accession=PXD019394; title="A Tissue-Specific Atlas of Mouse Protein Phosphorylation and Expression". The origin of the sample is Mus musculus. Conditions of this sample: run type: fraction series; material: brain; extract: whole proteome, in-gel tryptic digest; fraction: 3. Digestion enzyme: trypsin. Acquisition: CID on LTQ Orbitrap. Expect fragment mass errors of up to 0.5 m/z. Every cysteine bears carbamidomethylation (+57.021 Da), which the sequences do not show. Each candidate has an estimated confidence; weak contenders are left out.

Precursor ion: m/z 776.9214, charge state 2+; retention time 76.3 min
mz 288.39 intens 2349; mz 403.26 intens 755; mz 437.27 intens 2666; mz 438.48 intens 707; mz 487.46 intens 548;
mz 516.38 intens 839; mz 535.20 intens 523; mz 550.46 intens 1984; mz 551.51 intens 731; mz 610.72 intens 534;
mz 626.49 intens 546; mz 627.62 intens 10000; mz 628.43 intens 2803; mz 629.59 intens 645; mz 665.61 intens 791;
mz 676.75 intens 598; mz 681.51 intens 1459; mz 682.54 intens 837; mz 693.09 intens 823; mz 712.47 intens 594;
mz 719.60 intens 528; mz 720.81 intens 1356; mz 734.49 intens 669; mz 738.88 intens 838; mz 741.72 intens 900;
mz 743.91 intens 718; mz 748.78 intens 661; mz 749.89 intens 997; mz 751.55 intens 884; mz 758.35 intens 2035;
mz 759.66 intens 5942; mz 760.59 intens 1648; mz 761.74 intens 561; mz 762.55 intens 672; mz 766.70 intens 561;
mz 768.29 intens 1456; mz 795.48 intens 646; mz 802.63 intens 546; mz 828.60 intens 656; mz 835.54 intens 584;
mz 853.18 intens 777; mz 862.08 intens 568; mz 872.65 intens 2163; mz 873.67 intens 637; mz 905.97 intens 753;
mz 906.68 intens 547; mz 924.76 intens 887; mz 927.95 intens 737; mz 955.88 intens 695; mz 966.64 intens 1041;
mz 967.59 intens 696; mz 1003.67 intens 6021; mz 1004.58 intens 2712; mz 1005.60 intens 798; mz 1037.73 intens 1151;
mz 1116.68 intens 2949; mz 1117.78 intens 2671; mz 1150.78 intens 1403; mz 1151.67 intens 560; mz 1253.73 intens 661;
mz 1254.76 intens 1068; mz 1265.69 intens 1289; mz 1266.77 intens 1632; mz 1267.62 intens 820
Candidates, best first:
* LWHIMNEILDLR [confident]
PTMs: none
Chemical formula: C71H113N19O18S
Precursor mass error: +3.3 ppm
Protein: Dedicator of cytokinesis protein 4 (Dock4, P59764)
Residues: 115-126
Organism: Mus musculus
Stretches of unproven order: L11-R12
Explained peaks:
- 288.39: y2
- 403.26: y3
- 437.27: b3
- 516.38: y4
- 550.46: b4
- 551.51: b4 M+1
- 627.62: y10(2+)
- 681.51: b5
- 682.54: b5 M+1
- 720.81: y11(2+)
- 758.35: y6
- 768.29: precursor-18(2+)
- 795.48: b6
- 872.65: y7
- 873.67: y7 M+1
- 906.68: b7-18
- 924.76: b7
- 1003.67: y8
- 1004.58: y8 M+1
- 1037.73: b8
- 1116.68: y9
- 1150.78: b9
- 1151.67: b9 M+1
- 1253.73: y10
- 1265.69: b10